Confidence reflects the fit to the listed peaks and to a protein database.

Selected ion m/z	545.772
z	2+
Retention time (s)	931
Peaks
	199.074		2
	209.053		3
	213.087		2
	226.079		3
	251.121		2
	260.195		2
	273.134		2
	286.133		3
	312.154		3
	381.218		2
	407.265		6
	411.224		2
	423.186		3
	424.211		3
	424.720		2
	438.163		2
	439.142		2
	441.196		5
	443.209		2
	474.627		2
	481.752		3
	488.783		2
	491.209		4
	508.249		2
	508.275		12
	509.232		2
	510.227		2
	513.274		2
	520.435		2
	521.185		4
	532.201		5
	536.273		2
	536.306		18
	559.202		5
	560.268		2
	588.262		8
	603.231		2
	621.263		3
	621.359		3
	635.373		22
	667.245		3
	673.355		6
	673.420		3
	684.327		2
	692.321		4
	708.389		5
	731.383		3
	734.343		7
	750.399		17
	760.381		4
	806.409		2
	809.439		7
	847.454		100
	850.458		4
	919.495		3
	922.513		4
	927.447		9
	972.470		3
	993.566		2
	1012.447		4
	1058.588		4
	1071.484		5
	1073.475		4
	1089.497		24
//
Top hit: ENPDVEFLK - firm, 99%
Molecular formula: C49H75N11O17
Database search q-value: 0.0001
Protein match: Nuclear migration protein NUM1 (NUM1, Q00402)
Observed mass: 1089.529 Da
Order not fixed by the main ion series: E1-N2, L8-K9
Annotated peaks:
int(PD)	213.09
b2-H2O	226.08
y2	260.20
int(PDV)	312.15
y3	407.27
b4-H2O	438.16
b4-NH3	439.14
int(PDVE)	441.20
int(DVEF)	491.21
y4	536.31
int(PDVEF)	588.26
y5	635.37
b6-NH3	667.25
y6	750.40
y7	847.45

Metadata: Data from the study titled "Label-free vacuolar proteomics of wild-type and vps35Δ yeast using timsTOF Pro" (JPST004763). The sample comes from Saccharomyces cerevisiae. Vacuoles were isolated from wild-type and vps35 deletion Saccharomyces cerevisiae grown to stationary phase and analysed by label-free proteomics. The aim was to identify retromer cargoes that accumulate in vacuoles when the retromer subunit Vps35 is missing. The sample: strain: BY4741; material: isolated vacuoles; genotype: vps35 deletion; time: stationary phase. enzyme=trypsin. Spectra were acquired on timsTOF Pro.